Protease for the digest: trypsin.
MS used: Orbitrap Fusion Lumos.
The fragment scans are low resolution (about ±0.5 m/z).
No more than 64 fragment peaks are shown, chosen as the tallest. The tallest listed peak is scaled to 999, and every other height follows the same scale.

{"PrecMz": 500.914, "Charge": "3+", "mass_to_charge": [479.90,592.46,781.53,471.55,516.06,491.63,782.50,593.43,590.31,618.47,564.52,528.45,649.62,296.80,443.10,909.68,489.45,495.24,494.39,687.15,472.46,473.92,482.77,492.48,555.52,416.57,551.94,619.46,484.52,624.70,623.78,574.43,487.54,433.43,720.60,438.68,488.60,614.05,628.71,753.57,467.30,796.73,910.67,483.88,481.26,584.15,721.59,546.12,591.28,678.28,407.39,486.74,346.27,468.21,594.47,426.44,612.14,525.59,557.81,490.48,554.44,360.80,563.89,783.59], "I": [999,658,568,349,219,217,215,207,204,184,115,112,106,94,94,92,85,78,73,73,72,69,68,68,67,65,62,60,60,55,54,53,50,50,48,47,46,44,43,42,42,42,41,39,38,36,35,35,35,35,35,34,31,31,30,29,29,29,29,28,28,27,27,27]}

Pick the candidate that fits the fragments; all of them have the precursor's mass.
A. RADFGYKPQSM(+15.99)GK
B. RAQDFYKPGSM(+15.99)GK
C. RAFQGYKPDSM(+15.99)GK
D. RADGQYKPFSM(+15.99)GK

RAQDFYKPGSM(+15.99)GK, candidate B. Matching b and y ions: 5 for A, 13 for B, 6 for C and 6 for D.

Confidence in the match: secure
Peak annotations: 296.80 = y(6)(2+); 471.55 = b(4); 472.46 = b(4) iso1; 516.06 = y(9)(2+); 564.52 = y(10)-H2O(2+); 592.46 = y(6); 593.43 = y(6) iso1; 618.47 = b(5); 619.46 = b(5) iso1; 649.62 = b(11)(2+); 720.60 = y(7); 781.53 = b(6); 782.50 = b(6) iso1; 909.68 = b(7); 910.67 = b(7) iso1